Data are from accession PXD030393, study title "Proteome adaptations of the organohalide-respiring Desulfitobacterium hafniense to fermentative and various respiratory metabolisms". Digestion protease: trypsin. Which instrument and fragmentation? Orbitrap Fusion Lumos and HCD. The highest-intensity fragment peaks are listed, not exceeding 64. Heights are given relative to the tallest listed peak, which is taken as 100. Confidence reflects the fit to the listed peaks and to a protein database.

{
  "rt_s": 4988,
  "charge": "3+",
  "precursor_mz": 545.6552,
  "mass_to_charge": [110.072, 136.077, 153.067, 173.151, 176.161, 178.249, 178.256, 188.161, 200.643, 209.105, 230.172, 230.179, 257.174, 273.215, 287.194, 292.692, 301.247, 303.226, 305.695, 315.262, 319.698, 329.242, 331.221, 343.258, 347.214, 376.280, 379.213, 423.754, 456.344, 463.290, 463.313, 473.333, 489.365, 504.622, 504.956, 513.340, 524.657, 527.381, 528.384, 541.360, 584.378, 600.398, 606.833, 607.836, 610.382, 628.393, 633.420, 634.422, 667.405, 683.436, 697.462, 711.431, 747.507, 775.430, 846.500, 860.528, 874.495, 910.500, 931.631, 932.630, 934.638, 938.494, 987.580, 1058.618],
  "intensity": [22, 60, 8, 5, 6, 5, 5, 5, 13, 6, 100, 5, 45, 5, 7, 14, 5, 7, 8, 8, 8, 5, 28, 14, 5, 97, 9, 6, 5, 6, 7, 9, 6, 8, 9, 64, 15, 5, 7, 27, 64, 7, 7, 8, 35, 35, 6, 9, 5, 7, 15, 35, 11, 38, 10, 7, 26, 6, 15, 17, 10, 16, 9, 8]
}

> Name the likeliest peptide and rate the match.
[TMT6plex]-TPLSM[Oxidation]YLAHK[TMT6plex]
Conf.: 99%
Lower-ranked matches: n/a

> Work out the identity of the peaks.
110.072 H immonium, 136.077 Y immonium, 209.105 internal AH, 230.172 intact tag, 257.174 y2²⁺, 292.692 y3²⁺, 303.226 a1, 331.221 b1, 376.280 y1, 513.340 y2, 541.360 b3, 584.378 y3, 600.398 a4, 610.382 b4-H2O, 628.393 b4, 697.462 y4, 711.431 b5-CH4SO, 775.430 b5, 860.528 y5, 874.495 b6-CH4SO, 910.500 a6, 938.494 b6, 987.580 b7-CH4SO, 1058.618 b8-CH4SO

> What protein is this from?
Putative pyruvate, phosphate dikinase regulatory protein (Dhaf_4252, B8FUI8), residues 158 to 167.

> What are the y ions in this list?
y1, y2, y3, y4 and y5.